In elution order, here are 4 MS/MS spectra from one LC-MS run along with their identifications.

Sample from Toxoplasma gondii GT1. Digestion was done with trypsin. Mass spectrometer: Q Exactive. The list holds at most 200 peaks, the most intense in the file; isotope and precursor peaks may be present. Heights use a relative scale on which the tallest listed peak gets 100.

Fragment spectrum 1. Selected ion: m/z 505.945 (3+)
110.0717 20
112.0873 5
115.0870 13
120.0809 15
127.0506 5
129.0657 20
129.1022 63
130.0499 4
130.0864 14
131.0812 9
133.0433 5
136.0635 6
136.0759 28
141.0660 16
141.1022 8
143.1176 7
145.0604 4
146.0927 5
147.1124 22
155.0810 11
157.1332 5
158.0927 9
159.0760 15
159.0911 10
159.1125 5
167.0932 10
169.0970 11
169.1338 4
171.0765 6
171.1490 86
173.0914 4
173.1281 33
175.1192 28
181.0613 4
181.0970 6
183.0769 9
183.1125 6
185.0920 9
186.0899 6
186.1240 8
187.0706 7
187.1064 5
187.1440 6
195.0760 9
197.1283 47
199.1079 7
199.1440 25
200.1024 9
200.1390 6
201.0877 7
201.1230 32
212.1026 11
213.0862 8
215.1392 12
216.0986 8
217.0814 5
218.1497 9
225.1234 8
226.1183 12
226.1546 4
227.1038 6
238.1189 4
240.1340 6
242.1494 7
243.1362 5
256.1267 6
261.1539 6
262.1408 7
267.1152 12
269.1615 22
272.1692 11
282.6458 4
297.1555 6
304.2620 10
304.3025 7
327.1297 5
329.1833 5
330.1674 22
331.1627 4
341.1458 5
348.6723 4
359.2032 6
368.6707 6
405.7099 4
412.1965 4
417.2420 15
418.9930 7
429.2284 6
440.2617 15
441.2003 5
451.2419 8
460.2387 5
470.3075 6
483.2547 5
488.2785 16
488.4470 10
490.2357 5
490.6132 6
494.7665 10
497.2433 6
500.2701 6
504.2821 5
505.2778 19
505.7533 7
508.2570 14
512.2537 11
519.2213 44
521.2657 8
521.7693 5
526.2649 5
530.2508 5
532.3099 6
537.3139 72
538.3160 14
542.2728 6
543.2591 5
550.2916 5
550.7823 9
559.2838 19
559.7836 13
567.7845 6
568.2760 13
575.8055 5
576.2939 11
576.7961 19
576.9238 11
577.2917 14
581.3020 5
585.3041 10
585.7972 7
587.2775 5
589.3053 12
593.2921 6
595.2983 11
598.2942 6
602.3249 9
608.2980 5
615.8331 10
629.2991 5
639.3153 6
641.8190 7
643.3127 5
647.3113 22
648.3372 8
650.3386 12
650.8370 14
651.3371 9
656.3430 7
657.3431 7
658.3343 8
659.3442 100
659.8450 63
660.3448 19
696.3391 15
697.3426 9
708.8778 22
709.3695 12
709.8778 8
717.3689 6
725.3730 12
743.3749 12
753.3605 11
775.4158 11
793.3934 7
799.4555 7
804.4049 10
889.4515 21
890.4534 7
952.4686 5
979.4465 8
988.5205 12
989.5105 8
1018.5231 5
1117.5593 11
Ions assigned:
mz,ion
147.1124,y1 +K
262.1408,y2 +D
519.2213,y4 +PC[+57.0215]
647.3113,y5 +K
775.4158,y6 +K
889.4515,y7 +N
988.5205,y8 +V
494.7665,y8^2+
1117.5593,y9 +E
559.2838,y9^2+
615.8331,y10^2+ +L
659.3442,y11^2+ +S
708.8778,y12^2+ +V
199.1440,b2 +VV
129.1022,y1-H2O
130.0864,y1-NH3
629.2991,y5-H2O
550.7823,y9-NH3^2+
650.3386,y11-H2O^2+
650.8370,y11-NH3^2+
171.1490,a2
500.2701,precursor-NH3^3+
330.1674,internal SLE
470.3075,internal VNKK
133.0433,immonium C(cam)
559.7836,y9^2+ M+1
651.3371,y11-NH3^2+ M+1
659.8450,y11^2+ M+1
660.3448,y11^2+ M+2
890.4534,y7 M+1
Best hit: VVSLEVNKKPC[+57.0215]DK
Estimated probability: 0.99
Molecular formula: C65H114N18O21S; Cleavages seen: 11 of 12; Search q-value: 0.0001; From protein: Eukaryotic translation initiation factor 5B (TGGT1_214270, S7UR99)

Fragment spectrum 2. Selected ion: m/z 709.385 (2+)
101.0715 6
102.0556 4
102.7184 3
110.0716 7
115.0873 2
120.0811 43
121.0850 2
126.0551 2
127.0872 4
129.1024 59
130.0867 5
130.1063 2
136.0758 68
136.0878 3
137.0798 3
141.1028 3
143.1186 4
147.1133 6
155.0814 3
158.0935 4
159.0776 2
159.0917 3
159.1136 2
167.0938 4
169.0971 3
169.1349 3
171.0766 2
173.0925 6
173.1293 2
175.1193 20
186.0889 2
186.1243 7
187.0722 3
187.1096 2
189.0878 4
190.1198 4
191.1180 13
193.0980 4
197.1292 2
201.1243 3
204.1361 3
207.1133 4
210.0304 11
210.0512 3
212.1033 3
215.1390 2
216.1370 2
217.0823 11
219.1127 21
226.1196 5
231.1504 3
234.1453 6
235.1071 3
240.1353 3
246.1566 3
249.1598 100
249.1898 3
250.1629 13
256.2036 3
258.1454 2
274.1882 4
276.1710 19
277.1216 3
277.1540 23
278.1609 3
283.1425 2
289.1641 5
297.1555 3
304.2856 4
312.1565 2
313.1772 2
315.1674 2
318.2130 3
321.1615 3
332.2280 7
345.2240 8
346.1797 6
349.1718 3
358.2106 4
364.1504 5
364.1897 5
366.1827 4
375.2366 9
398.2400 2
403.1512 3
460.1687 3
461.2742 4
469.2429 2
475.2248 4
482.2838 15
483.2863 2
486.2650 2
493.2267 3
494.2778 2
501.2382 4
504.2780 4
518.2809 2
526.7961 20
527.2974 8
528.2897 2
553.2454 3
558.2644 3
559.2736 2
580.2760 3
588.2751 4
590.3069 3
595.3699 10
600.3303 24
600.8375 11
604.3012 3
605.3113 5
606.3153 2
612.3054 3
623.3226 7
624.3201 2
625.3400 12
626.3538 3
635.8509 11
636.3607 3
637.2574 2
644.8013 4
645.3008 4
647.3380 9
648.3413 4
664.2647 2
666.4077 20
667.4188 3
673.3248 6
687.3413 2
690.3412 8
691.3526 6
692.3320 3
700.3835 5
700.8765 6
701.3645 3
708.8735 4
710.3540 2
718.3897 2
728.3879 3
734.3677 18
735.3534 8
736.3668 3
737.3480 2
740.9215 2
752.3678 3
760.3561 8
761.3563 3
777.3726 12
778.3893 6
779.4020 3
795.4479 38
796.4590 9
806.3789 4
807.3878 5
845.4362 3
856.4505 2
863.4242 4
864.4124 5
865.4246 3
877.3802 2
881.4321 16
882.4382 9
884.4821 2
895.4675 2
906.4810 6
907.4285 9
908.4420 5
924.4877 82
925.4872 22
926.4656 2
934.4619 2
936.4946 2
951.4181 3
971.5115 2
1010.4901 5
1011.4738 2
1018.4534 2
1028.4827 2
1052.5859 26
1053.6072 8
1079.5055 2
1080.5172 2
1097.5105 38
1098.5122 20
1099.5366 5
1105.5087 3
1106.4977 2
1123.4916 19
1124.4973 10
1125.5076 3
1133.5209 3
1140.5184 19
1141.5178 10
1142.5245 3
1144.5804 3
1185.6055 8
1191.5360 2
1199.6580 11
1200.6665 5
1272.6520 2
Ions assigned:
mz,ion
175.1193,y1 +R
274.1882,y2 +V
345.2240,y3 +A
482.2838,y4 +H
595.3699,y5 +L
666.4077,y6 +A
795.4479,y7 +E
924.4877,y8 +E
1052.5859,y9 +K
526.7961,y9^2+
1199.6580,y10 +F
600.3303,y10^2+
635.8509,y11^2+ +A
219.1127,b2 +FA
366.1827,b3 +F
494.2778,b4 +K
623.3226,b5 +E
752.3678,b6 +E
936.4946,b8 +AL
1144.5804,b10 +HA
158.0935,y1-NH3
906.4810,y8-H2O
518.2809,y9-NH3^2+
605.3113,b5-H2O
806.3789,b7-NH3
191.1180,a2
700.3835,precursor-H2O^2+
700.8765,precursor-NH3^2+
102.0556,immonium E
110.0716,immonium H
120.0811,immonium F
121.0850,immonium F M+1
483.2863,y4 M+1
527.2974,y9^2+ M+1
600.8375,y10^2+ M+1
606.3153,b5-H2O M+1
624.3201,b5 M+1
925.4872,y8 M+1
1200.6665,y10 M+1
Best hit: FAFKEEALHAVR
Estimated probability: 0.99
Molecular formula: C66H100N18O17; Cleavages seen: 11 of 11; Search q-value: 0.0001; From protein: RNA recognition motif-containing protein (TGGT1_321500, A0A125YP61)
Further peaks fit a co-eluting peptide: RGC[+57.0215]QLLGVSVDSK/2 at m/z 709.88, with y1 147.1133, y2 234.1453, y3 349.1718, b6 728.3879, b8 884.4821, b9 971.5115, b11 1185.6055

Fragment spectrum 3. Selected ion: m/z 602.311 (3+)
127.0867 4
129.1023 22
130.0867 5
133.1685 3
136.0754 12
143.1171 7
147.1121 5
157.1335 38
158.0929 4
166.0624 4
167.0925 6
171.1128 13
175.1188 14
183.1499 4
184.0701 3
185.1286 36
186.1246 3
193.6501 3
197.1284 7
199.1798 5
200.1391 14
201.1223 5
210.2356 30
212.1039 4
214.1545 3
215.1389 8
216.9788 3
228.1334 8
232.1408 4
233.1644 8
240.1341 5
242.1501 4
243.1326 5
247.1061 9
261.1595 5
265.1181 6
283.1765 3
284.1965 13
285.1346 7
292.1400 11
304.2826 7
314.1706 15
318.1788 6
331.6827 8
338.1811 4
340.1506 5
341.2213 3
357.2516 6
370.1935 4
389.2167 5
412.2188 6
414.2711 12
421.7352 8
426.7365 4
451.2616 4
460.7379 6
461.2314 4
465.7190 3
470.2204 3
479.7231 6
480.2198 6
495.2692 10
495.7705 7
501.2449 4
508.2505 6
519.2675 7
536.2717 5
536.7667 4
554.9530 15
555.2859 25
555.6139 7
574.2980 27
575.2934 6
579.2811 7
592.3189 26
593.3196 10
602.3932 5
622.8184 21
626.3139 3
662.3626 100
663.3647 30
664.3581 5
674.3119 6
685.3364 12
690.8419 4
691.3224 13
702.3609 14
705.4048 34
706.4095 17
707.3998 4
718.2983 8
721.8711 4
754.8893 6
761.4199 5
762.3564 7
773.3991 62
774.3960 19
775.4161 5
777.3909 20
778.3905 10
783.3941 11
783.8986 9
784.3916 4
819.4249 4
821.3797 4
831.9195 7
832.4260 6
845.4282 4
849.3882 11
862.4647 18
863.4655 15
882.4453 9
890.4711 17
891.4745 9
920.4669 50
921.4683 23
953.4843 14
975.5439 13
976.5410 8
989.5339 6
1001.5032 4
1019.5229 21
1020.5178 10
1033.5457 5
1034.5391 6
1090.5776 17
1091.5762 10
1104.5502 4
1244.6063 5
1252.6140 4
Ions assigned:
mz,ion
175.1188,y1 +R
232.1408,y2 +G
592.3189,y5 +FNV
705.4048,y6 +L
421.7352,y7^2+ +H
989.5339,y8 +F
495.2692,y8^2+
1104.5502,y9 +D
626.3139,y10^2+ +F
690.8419,y11^2+ +E
754.8893,y12^2+ +K
783.3941,y13^2+ +G
831.9195,y14^2+ +P
554.9530,y14^3+
240.1341,b3 +AAP
158.0929,y1-NH3
575.2934,y5-NH3
495.7705,y8^2+ M+1
555.2859,y14^3+ M+1
593.3196,y5 M+1
706.4095,y6 M+1
783.8986,y13^2+ M+1
832.4260,y14^2+ M+1
Best hit: AAPGKEFDFHLFNVGR
Estimated probability: 0.90
Molecular formula: C84H121N23O22; Cleavages seen: 12 of 15; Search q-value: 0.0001; From protein: Alpha-1,4 glucan phosphorylase (TGGT1_310670, S7UT34)
Further peaks fit a co-eluting peptide: VC[+57.0215]AVC[+57.0215]GALQSAGDALC[+57.0215]R/3 at m/z 603.28, with y4 519.2675, y6 691.3224, b7 718.2983, y7 762.3564, y8 849.3882

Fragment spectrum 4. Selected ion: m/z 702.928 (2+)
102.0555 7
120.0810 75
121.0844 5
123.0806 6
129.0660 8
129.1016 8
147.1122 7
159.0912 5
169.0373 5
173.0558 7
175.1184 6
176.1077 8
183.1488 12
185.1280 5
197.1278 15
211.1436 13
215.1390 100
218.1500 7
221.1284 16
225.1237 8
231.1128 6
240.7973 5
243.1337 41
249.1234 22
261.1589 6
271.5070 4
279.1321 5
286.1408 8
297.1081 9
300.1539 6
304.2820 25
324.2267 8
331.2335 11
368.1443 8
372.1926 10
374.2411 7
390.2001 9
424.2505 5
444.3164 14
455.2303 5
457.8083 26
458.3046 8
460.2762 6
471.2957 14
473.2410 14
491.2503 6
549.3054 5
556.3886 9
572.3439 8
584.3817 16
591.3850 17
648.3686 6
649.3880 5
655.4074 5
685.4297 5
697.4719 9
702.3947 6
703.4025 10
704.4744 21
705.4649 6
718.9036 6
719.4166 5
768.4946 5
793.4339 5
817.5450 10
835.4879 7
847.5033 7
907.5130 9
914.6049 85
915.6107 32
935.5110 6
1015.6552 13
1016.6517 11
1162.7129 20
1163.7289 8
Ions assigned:
mz,ion
147.1122,y1 +K
218.1500,y2 +A
331.2335,y3 +L
444.3164,y4 +I
591.3850,y5 +F
817.5450,y7 +LL
914.6049,y8 +P
457.8083,y8^2+
1015.6552,y9 +T
1162.7129,y10 +F
243.1337,b2 +EI
390.2001,b3 +F
491.2503,b4 +T
129.1016,y1-H2O
225.1237,b2-H2O
372.1926,b3-H2O
473.2410,b4-H2O
102.0555,a1
215.1390,a2
183.1488,internal PL-CO
185.1280,internal LA
211.1436,internal PL
221.1284,internal FT-CO
231.1128,internal FT-H2O
249.1234,internal FT
261.1589,internal IF
324.2267,internal PLL
374.2411,internal LLF
471.2957,internal PLLF
584.3817,internal PLLFI
120.0810,immonium F
121.0844,immonium F M+1
915.6107,y8 M+1
1016.6517,y9 M+1
Best hit: EIFTPLLFILAK
Estimated probability: 0.99
Molecular formula: C71H113N13O16; Cleavages seen: 9 of 11; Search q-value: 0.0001; From protein: Transcription factor/nuclear export subunit 2 (TGGT1_270930, S7V4E6)